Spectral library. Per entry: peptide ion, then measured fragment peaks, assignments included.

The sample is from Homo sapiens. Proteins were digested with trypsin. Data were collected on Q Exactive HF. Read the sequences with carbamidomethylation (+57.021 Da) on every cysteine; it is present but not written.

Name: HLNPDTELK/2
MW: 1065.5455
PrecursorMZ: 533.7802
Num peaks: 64
147.113 48 y1
155.081 11
158.092 11
159.040 22
166.060 4
173.129 4
175.118 22
178.133 20
181.060 9
209.140 5
212.102 5 int. NP
213.086 10 int. PD
217.082 19 int. DT
217.137 9
223.131 5
223.155 98 a2
227.066 9
231.097 11 int. TE
233.127 5
235.119 12
240.172 4
242.186 6 y2-H2O
245.077 23
250.165 11
251.150 81 b2
258.144 5
260.197 41 y2
261.124 6
296.123 6 int. PDT-H2O
314.133 9 int. PDT
319.172 51
331.704 12
332.203 16
347.181 63 b3-H2O
348.180 6
365.190 24 b3
371.228 5 y3-H2O
402.281 9
410.165 10
443.176 13 int. PDTE
490.289 22 y4
515.270 5
516.297 5
517.289 5
539.206 12
556.260 11 int. PDTEL
557.220 12
565.346 17
570.289 4
577.274 11 b5
646.379 5
660.307 10 b6-H2O
662.399 45
663.401 100
670.305 5
678.320 4 b6
702.367 49 y6
703.359 5
778.422 5
789.351 10 b7-H2O
799.385 11 y7-NH3
807.362 36 b7
816.409 42 y7
929.494 26 y8
Conf.: confident